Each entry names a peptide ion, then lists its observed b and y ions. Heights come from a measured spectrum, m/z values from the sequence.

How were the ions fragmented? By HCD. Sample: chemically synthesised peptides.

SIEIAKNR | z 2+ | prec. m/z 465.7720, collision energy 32
* 175.119 -> 17 [y1];
* 201.123 -> 36 [b2];
* 244.651 -> 2 [y4++];
* 289.162 -> 5 [y2];
* 301.193 -> 5 [y5++];
* 330.166 -> 21 [b3];
* 365.714 -> 17 [y6++];
* 417.257 -> 15 [y3];
* 422.256 -> 6 [y7++];
* 488.294 -> 48 [y4];
* 601.378 -> 47 [y5];
* 730.421 -> 100 [y6]

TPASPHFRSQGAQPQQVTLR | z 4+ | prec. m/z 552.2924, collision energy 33
* 175.119 -> 25 [y1];
* 199.108 -> 12 [b2];
* 270.145 -> 10 [b3];
* 288.203 -> 12 [y2];
* 357.177 -> 18 [b4];
* 389.251 -> 48 [y3];
* 389.528 -> 2 [b11+++];
* 421.248 -> 28 [y7++];
* 455.893 -> 9 [b13+++];
* 488.244 -> 4 [b14+++];
* 488.319 -> 68 [y4];
* 491.249 -> 5 [b9++];
* 555.278 -> 8 [b10++];
* 583.789 -> 23 [b11++];
* 591.289 -> 2 [b6];
* 616.378 -> 100 [y5];
* 619.307 -> 54 [b12++];
* 640.322 -> 1 [b18+++];
* 683.337 -> 87 [b13++];
* 731.863 -> 7 [b14++];
* 744.436 -> 15 [y6];
* 795.892 -> 9 [b15++];
* 808.437 -> 2 [y14++];
* 841.489 -> 38 [y7];
* 981.490 -> 6 [b9];
* 1237.607 -> 6 [b12];
* 1365.666 -> 1 [b13]

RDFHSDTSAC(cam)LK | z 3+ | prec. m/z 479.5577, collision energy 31
* 147.113 -> 43 [y1];
* 260.197 -> 23 [y2];
* 272.135 -> 67 [b2];
* 278.635 -> 88 [b4++];
* 322.151 -> 37 [b5++];
* 340.176 -> 2 [y6++];
* 379.664 -> 83 [b6++];
* 419.204 -> 100 [b3];
* 420.228 -> 35 [y3];
* 430.188 -> 27 [b7++];
* 473.704 -> 37 [b8++];
* 491.265 -> 19 [y4];
* 509.223 -> 30 [b9++];
* 509.735 -> 19 [y9++];
* 556.263 -> 55 [b4];
* 578.297 -> 46 [y5];
* 583.269 -> 7 [y10++];
* 589.238 -> 10 [b10++];
* 643.295 -> 7 [b5];
* 679.344 -> 60 [y6];
* 758.322 -> 12 [b6];
* 794.371 -> 40 [y7];
* 859.369 -> 4 [b7];
* 881.403 -> 60 [y8];
* 946.401 -> 4 [b8];
* 1017.438 -> 21 [b9];
* 1018.462 -> 10 [y9];
* 1177.469 -> 3 [b10]

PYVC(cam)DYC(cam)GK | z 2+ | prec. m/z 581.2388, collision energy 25
* 147.113 -> 2 [y1];
* 204.134 -> 6 [y2];
* 261.123 -> 59 [b2];
* 360.192 -> 19 [b3];
* 364.165 -> 7 [y3];
* 401.647 -> 1 [y6++];
* 451.181 -> 4 [y7++];
* 520.222 -> 3 [b4];
* 527.228 -> 17 [y4];
* 532.712 -> 5 [y8++];
* 635.249 -> 10 [b5];
* 642.255 -> 9 [y5];
* 798.313 -> 1 [b6];
* 802.286 -> 55 [y6];
* 901.354 -> 100 [y7];
* 958.343 -> 2 [b7];
* 1064.418 -> 39 [y8]

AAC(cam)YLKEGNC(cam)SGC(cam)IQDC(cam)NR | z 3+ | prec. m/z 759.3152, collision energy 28
* 143.081 -> 9 [b2];
* 175.119 -> 6 [y1];
* 289.162 -> 5 [y2];
* 303.112 -> 35 [b3];
* 346.643 -> 6 [y5++];
* 403.185 -> 9 [y6++];
* 449.193 -> 22 [y3];
* 466.175 -> 11 [b4];
* 483.200 -> 10 [y7++];
* 504.234 -> 2 [b9++];
* 511.711 -> 5 [y8++];
* 564.219 -> 50 [y4];
* 579.260 -> 17 [b5];
* 584.250 -> 7 [b10++];
* 635.242 -> 7 [y10++];
* 656.276 -> 5 [b12++];
* 692.264 -> 100 [y11++];
* 692.278 -> 100 [y5];
* 707.354 -> 2 [b6];
* 736.292 -> 5 [b13++];
* 785.296 -> 2 [y13++];
* 805.362 -> 45 [y6];
* 836.397 -> 7 [b7];
* 849.343 -> 38 [y14++];
* 893.419 -> 5 [b8];
* 905.885 -> 34 [y15++];
* 965.393 -> 23 [y7];
* 987.417 -> 47 [y16++];
* 1007.461 -> 12 [b9];
* 1022.414 -> 39 [y8];
* 1067.432 -> 26 [y17++];
* 1109.446 -> 18 [y9];
* 1167.492 -> 4 [b10];
* 1254.524 -> 3 [b11];
* 1269.477 -> 2 [y10];
* 1311.546 -> 4 [b12];
* 1471.576 -> 2 [b13]